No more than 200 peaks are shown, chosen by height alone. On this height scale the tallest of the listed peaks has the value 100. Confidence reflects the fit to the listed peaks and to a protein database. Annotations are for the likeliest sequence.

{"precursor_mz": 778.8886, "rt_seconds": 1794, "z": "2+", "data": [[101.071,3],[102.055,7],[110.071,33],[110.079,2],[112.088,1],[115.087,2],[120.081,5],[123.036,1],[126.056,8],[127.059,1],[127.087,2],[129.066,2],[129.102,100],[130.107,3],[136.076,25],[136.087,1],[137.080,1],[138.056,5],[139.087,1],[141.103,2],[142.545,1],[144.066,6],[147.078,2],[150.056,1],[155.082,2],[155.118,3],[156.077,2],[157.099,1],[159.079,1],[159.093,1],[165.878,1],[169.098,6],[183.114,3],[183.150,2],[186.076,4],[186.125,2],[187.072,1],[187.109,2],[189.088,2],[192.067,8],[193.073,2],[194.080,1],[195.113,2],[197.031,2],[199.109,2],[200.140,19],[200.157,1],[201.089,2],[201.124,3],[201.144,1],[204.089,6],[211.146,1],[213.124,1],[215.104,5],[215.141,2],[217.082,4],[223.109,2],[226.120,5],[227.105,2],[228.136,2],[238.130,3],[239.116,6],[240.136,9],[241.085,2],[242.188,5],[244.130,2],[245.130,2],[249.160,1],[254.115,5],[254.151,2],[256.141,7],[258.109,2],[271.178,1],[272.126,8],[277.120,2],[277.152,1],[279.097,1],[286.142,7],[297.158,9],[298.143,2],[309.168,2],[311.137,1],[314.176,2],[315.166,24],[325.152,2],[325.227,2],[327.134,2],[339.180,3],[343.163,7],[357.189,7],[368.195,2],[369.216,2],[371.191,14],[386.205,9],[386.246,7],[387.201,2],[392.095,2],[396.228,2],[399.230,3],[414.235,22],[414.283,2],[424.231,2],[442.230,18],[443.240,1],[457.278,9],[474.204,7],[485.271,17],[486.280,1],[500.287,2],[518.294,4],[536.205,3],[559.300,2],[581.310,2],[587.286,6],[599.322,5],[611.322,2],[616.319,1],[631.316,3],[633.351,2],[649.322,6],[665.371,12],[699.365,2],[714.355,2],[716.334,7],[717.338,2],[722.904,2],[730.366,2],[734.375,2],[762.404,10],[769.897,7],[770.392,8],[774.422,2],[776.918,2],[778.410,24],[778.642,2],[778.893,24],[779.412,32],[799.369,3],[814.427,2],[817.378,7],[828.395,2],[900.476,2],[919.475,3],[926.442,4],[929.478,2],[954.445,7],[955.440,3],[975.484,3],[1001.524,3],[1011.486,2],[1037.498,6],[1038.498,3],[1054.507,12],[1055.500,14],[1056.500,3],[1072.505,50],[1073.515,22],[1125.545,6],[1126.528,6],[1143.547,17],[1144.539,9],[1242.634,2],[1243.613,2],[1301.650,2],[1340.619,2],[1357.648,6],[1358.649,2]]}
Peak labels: y1-18 = 101.07, imm E = 102.06, imm H = 110.07, imm F = 120.08, b2-17 = 183.11, b2 = 200.14, y2-18 = 238.13, y2 = 256.14, internal DVA = 286.14, b3-18 = 297.16, b3-17 = 298.14, b3 = 315.17, y3-18 = 339.18, internal NDI = 343.16, y3 = 357.19, b4-18 = 396.23, b4 = 414.24, a5 = 457.28, internal PFND = 474.20, b5 = 485.27, y5-18 = 581.31, internal PFNDI = 587.29, y5 = 599.32, y6 = 714.36, y13-18^2+ = 734.38, parent-18^2+ = 769.90, parent-17^2+ = 770.39, parent^2+ = 778.89, y7 = 828.40, b10-17 = 1054.51, y9-17 = 1055.50, y9-17 isotope = 1056.50, y9 = 1072.51, y9 isotope = 1073.52, y10-18 = 1125.55, y10-17 = 1126.53, y10 = 1143.55, y11 = 1242.63, b12 = 1301.65, y12-17 = 1340.62, y12 = 1357.65, y12 isotope = 1358.65
Leading candidate: AKDVAPFNDIETHT-[Amidated]
Confidence in the match: 0.99
Not ruled out: none found
Monoisotopic mass: 1555.7631 Da; Precursor mass error: -0.3 ppm; Share of listed intensity explained: 42%; Cleavages seen: 9 of 13; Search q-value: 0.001; Observed mass: 1555.763 Da; Residues whose order the peaks leave open: A1-K2, P6-F7, I10-E11, H13-T14

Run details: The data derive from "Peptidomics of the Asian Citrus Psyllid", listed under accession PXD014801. The sample was obtained from Diaphorina citri. The peptides were not produced by a protease digestion step. Source instrument: Orbitrap Fusion Lumos.